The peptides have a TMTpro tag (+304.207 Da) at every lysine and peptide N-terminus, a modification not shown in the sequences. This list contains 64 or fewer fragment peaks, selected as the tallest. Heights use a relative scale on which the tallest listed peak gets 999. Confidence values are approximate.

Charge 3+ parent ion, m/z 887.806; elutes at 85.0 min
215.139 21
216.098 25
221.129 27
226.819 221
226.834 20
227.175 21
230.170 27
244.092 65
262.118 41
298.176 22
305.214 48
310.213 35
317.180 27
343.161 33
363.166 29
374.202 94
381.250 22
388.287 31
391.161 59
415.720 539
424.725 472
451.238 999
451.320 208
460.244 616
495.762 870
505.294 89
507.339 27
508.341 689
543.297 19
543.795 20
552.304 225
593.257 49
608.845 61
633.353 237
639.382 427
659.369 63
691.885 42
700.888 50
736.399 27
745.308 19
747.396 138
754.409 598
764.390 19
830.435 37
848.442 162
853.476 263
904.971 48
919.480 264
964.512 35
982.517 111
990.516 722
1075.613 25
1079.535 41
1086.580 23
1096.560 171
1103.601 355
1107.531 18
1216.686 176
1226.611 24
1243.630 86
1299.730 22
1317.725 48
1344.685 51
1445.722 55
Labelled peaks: LT internal = 215.139; NT internal = 216.098; LL internal = 227.175; NE internal = 244.092; FN internal = 262.118; tag ion = 305.214; NEV internal = 343.161; TFN internal = 363.166; FNE internal = 391.161; y1 = 451.320; b2 = 505.294; y2 = 508.341; b3 = 633.353; y3 = 639.382; y4-H2O = 736.399; b4 = 747.396; y4 = 754.409; b5-H2O = 830.435; b5 = 848.442; y5 = 853.476; b6 = 919.480; y6-H2O = 964.512; y6 = 982.517; b7 = 990.516; a8 = 1075.613; y7-NH3 = 1079.535; b8-NH3 = 1086.580; y7 = 1096.560; b8 = 1103.601; b9 = 1216.686; y8-NH3 = 1226.611; y8 = 1243.630; b10-H2O = 1299.730; b10 = 1317.725; y9 = 1344.685; y10 = 1445.722
Sequences that fit:
  EAQNTAALLTTFNEVDMGK: 0.99
Elemental formula: C103[13C]14H191N25[15N]4O38S
Bond coverage: 17 of 18
Source protein: Dihydrolipoyllysine-residue succinyltransferase component of 2-oxoglutarate dehydrogenase complex (sucB, Q6MJP1)
Organism: Bdellovibrio bacteriovorus

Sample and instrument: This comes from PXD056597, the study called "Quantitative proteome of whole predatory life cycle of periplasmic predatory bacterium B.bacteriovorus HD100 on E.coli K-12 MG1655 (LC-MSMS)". Sample organism: Bdellovibrio bacteriovorus HD100. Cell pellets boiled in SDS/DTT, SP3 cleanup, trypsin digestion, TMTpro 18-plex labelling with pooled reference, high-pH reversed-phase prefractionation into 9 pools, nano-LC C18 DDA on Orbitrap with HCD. The sample: strain: HD100 and K-12 MG1655; material: cell pellet; genotype: wild type; medium: Ca/HEPES buffer. Proteins were cut into peptides with trypsin. Acquisition was done on Orbitrap Fusion Lumos.